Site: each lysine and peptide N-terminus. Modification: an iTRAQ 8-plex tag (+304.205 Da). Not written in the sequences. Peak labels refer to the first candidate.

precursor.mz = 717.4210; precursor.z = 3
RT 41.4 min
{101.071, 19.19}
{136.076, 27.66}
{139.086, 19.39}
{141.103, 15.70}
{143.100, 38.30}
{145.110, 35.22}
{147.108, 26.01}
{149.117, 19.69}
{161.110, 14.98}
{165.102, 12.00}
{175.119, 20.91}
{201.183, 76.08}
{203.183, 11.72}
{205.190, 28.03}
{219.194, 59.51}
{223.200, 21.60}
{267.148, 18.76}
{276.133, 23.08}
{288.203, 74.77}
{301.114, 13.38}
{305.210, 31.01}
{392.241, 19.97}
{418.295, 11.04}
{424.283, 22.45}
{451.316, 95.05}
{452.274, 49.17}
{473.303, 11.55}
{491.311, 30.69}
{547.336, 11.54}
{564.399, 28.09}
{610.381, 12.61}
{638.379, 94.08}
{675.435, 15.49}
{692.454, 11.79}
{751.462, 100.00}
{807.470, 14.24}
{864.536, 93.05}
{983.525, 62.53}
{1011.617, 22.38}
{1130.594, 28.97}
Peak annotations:
imm Q 101.071
QGD internal 301.114
cleaved tag 305.210
b1+ 392.241
y1+ 451.316
b2-H2O+ 473.303
b2+ 491.311
y2+ 564.399
a3+ 610.381
b3+ 638.379
y3-NH3+ 675.435
y3+ 692.454
b4+ 751.462
b6+ 1011.617
Ranked matches:
1. SVFIIFFQGDQLK - almost certain, 99%
Theoretical neutral mass: 2149.2397 Da
Error: +0.7 ppm
Explained intensity: 38%
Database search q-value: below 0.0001
Stretches of unproven order: I5-F6, F7-D10

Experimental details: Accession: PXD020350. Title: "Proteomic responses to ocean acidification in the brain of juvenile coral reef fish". The sample was obtained from Acanthochromis polyacanthus. Sample conditions: material: whole brain; time: juvenile, 5 weeks old; extract: protein, tryptic peptides, SCX fractionated; mixed channels: control and elevated CO2 (short-term, long-term, inter-generational) for sensitive and tolerant parental phenotypes. Digest: trypsin. The instrument in this experiment was Q Exactive HF.